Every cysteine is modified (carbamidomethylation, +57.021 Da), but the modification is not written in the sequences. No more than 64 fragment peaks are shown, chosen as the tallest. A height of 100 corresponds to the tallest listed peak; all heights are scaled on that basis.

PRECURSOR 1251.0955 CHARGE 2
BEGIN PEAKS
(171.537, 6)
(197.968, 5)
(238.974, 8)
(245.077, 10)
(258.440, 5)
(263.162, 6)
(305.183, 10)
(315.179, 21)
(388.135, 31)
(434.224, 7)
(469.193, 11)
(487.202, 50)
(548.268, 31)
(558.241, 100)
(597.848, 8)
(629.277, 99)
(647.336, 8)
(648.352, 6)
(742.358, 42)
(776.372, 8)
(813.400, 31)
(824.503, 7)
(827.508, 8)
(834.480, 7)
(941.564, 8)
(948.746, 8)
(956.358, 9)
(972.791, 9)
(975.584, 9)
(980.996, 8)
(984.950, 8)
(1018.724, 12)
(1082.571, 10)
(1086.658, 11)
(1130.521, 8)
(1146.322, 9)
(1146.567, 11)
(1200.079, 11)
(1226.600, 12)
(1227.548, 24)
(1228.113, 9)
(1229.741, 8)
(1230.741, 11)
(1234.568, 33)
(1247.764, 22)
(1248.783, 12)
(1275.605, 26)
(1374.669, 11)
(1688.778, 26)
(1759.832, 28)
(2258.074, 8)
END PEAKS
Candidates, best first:
1. [Acetyl]-TDEVAALAADQVEELQEVNEASK, probability 0.99
Mods: acetylation on the N-terminus; Molecular formula: C104H169N27O44; Calculated mass: 2500.1817 Da; Explained intensity: 62%; Bonds covered: 14 of 22; From protein: Uncharacterized protein (GL50803_0016729, A8B7C8); Organism: Giardia intestinalis; Measured neutral mass: 2500.176 Da
Fragment matches:
BEGIN PEAKS
(171.537, 6) <?>
(197.968, 5) <?>
(238.974, 8) <?>
(245.077, 10) <DE internal>
(258.440, 5) <?>
(263.162, 6) <?>
(305.183, 10) <y3+>
(315.179, 21) <?>
(388.135, 31) <b3+>
(434.224, 7) <y4+>
(469.193, 11) <b4-H2O+>
(487.202, 50) <b4+>
(548.268, 31) <y5+>
(558.241, 100) <b5+>
(597.848, 8) <?>
(629.277, 99) <b6+>
(647.336, 8) <y6+>
(648.352, 6) <?>
(742.358, 42) <b7+>
(776.372, 8) <y7+>
(813.400, 31) <b8+>
(824.503, 7) <?>
(827.508, 8) <?>
(834.480, 7) <?>
(941.564, 8) <?>
(948.746, 8) <?>
(956.358, 9) <?>
(972.791, 9) <?>
(975.584, 9) <?>
(980.996, 8) <?>
(984.950, 8) <?>
(1018.724, 12) <?>
(1082.571, 10) <?>
(1086.658, 11) <?>
(1130.521, 8) <?>
(1146.322, 9) <?>
(1146.567, 11) <y10+>
(1200.079, 11) <?>
(1226.600, 12) <b12+>
(1227.548, 24) <?>
(1228.113, 9) <?>
(1229.741, 8) <?>
(1230.741, 11) <?>
(1234.568, 33) <?>
(1247.764, 22) <?>
(1248.783, 12) <?>
(1275.605, 26) <y11+>
(1374.669, 11) <y12+>
(1688.778, 26) <y15+>
(1759.832, 28) <y16+>
(2258.074, 8) <?>
END PEAKS

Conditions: Source species: Giardia lamblia ATCC 50803. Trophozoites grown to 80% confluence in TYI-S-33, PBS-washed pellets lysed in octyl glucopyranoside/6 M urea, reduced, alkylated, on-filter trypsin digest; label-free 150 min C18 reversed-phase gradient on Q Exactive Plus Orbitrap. Sample conditions: material: trophozoite cells; medium: TYI-S-33; strain: WB-C6; genotype: parental, metronidazole sensitive. Proteins were digested with trypsin. Data were collected with HCD fragmentation on Q Exactive Plus.